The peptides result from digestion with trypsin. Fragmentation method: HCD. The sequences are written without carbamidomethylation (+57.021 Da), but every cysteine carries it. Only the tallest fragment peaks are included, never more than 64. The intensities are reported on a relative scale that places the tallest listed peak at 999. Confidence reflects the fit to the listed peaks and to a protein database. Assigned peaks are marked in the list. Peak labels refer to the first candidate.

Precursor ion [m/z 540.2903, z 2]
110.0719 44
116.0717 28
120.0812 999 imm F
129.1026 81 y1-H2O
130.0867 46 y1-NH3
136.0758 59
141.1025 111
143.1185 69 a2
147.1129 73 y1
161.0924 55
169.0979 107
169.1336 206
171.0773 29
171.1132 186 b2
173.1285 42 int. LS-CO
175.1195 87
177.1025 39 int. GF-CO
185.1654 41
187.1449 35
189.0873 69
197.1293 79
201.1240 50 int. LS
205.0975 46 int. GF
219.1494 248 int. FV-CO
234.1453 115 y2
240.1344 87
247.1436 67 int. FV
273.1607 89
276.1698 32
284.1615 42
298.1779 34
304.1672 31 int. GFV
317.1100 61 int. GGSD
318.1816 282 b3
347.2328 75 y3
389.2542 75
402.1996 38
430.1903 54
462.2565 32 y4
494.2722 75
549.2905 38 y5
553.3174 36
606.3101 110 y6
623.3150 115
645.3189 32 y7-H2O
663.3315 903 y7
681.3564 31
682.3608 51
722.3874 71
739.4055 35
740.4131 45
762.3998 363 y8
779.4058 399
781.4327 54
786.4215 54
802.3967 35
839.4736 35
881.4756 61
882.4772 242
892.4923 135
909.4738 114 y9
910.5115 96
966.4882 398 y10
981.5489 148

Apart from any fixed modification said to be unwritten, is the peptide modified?
No, nothing to report.

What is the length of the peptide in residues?
The peptide has 11 residues.

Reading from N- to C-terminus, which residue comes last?
Lysine, symbol K.

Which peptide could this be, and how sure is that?
IGFVGGSDLSK
Est. probability: 0.99

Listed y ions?
y1, y2, y3, y4, y5, y6, y7, y8, y9 and y10.

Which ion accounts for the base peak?
Peak m/z 120.0812 -> imm F: the immonium ion of phenylalanine.

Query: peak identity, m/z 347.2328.
The peak at m/z 347.2328 is the ion y3, which here means the last 3 residues (LSK), charge 1+.